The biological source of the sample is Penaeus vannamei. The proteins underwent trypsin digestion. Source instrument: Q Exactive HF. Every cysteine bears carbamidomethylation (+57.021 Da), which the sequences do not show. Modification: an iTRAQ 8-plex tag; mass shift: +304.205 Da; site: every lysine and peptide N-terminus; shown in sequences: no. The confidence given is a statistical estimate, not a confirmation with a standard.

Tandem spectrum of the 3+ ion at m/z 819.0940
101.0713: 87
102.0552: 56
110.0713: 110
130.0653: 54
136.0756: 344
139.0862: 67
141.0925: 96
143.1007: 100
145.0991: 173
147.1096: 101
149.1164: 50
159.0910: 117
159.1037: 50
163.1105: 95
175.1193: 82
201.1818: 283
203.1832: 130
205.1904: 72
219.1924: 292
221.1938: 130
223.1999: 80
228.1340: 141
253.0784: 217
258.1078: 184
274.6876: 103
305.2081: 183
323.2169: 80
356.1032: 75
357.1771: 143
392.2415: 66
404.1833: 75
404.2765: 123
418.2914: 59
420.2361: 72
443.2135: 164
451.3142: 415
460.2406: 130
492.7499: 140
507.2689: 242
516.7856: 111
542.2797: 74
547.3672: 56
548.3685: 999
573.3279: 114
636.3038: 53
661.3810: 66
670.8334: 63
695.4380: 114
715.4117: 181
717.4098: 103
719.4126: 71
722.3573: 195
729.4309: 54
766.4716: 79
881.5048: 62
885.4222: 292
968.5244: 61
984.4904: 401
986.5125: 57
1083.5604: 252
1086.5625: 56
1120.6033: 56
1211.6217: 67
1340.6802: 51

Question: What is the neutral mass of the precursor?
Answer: Neutral mass = 3 × (m/z − 1.00728) = 2454.260 Da.

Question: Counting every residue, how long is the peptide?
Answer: Peptide length = 16 residues.

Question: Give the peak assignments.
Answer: 451.3142 = y1 +K; 548.3685 = y2 +P; 274.6876 = y2++; 695.4380 = y3 +F; 766.4716 = y4 +A; 881.5048 = y5 +D; 968.5244 = y6 +S; 392.2415 = b1 +S; 507.2689 = b2 +N[+0.9840]; 722.3573 = b4 +SQ; 885.4222 = b5 +Y; 984.4904 = b6 +V; 1083.5604 = b7 +V; 1211.6217 = b8 +Q; 228.1340 = VQ internal; 258.1078 = QE internal; 357.1771 = VQE internal; 101.0713 = imm. Q; 102.0552 = imm. E; 136.0756 = imm. Y

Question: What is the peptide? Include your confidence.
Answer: SN[+0.9840]SQYVVQEFSDAFPK
Probability: 98%

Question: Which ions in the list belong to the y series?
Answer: y1, y2, y3, y4, y5 and y6.

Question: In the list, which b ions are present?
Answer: b1, b2, b4, b5, b6, b7 and b8.

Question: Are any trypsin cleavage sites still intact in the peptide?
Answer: Missed sites: 0.